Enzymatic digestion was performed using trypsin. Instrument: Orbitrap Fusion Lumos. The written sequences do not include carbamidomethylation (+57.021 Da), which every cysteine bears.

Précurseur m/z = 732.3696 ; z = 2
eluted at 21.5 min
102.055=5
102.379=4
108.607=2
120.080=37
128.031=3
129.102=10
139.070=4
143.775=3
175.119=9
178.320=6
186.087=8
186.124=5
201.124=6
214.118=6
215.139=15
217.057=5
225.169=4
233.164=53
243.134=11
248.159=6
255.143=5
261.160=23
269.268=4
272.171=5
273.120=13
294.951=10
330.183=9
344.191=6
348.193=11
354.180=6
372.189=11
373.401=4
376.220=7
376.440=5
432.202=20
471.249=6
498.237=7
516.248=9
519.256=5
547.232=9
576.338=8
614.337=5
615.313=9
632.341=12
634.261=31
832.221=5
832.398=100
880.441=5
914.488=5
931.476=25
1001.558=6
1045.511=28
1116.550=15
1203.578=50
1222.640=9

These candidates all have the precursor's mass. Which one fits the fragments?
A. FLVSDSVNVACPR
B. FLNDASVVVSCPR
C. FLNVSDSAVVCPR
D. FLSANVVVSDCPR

Candidate D.

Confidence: 0.99
Fragment assignments: y7 (832.40) | a2 (233.16) | y11 (1203.58) | immonium F (120.08) | y5 (634.26) | y9 (1045.51) | y8 (931.48) | b2 (261.16) | y3 (432.20) | y10 (1116.55) | SAN internal (273.12) | b6 (632.34) | b3 (348.19) | SANV internal (372.19) | b6-NH3 (615.31) | y1 (175.12) | y4 (547.23) | b3-H2O (330.18) | b5-NH3 (516.25) | AN internal (186.09) | NV internal (214.12) | LS internal (201.12) | y2 (272.17) | y2-NH3 (255.14) | NV-CO internal (186.12)